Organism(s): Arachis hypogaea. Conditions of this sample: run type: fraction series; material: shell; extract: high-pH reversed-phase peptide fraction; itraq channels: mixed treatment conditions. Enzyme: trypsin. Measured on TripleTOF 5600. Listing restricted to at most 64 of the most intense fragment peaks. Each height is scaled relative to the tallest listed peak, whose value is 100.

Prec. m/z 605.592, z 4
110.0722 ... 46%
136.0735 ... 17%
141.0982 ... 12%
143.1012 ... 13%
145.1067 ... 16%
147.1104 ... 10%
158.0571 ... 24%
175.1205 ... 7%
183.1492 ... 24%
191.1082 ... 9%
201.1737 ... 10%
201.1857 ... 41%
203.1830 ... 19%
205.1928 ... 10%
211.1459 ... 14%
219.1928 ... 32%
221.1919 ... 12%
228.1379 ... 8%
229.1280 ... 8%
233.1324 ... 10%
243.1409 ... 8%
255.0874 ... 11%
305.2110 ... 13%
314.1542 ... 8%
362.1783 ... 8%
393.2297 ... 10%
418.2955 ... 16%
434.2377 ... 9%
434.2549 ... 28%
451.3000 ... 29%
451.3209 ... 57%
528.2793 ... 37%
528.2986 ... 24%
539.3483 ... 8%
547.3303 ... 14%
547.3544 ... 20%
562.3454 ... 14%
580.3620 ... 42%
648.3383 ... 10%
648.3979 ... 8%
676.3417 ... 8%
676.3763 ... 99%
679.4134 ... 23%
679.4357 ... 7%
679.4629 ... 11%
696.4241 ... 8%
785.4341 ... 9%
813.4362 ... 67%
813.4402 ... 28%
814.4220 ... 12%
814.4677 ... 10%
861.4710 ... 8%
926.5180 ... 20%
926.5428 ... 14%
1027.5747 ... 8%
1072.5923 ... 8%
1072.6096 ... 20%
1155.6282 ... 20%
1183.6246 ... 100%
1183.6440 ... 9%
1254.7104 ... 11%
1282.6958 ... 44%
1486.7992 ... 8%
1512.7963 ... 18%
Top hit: (itraq8)-ELEHIEQVFTPLVEK(itraq8)
Assignment confidence: 99%
Next best: nothing close
Modifications: an iTRAQ 8-plex tag on the N-terminus and an iTRAQ 8-plex tag on K15 | Chemical formula: C97[13C]14H179N25[15N]2O32 | Calculated monoisotopic mass: 2418.3620 Da | Bonds covered: 12 of 14 | Precursor neutral mass: 2418.339 Da | Stretches of unproven order: F9-P11
Peak annotations:
110.0722 ... 46% immonium H
136.0735 ... 17% n/a
141.0982 ... 12% n/a
143.1012 ... 13% n/a
145.1067 ... 16% n/a
147.1104 ... 10% n/a
158.0571 ... 24% n/a
175.1205 ... 7% n/a
183.1492 ... 24% PL-CO internal
191.1082 ... 9% n/a
201.1737 ... 10% n/a
201.1857 ... 41% n/a
203.1830 ... 19% n/a
205.1928 ... 10% n/a
211.1459 ... 14% PL internal
219.1928 ... 32% n/a
221.1919 ... 12% n/a
228.1379 ... 8% n/a
229.1280 ... 8% n/a
233.1324 ... 10% n/a
243.1409 ... 8% n/a
255.0874 ... 11% n/a
305.2110 ... 13% cleaved tag
314.1542 ... 8% n/a
362.1783 ... 8% n/a
393.2297 ... 10% n/a
418.2955 ... 16% n/a
434.2377 ... 9% n/a
434.2549 ... 28% b1
451.3000 ... 29% n/a
451.3209 ... 57% y1
528.2793 ... 37% b6²⁺
528.2986 ... 24% n/a
539.3483 ... 8% n/a
547.3303 ... 14% b2
547.3544 ... 20% n/a
562.3454 ... 14% y2-H2O
580.3620 ... 42% y2
648.3383 ... 10% n/a
648.3979 ... 8% a3
676.3417 ... 8% n/a
676.3763 ... 99% b3
679.4134 ... 23% n/a
679.4357 ... 7% y3
679.4629 ... 11% n/a
696.4241 ... 8% n/a
785.4341 ... 9% n/a
813.4362 ... 67% n/a
813.4402 ... 28% b4
814.4220 ... 12% b11²⁺
814.4677 ... 10% n/a
861.4710 ... 8% n/a
926.5180 ... 20% b5
926.5428 ... 14% n/a
1027.5747 ... 8% n/a
1072.5923 ... 8% n/a
1072.6096 ... 20% n/a
1155.6282 ... 20% a7
1183.6246 ... 100% b7
1183.6440 ... 9% n/a
1254.7104 ... 11% n/a
1282.6958 ... 44% b8
1486.7992 ... 8% n/a
1512.7963 ... 18% b10-H2O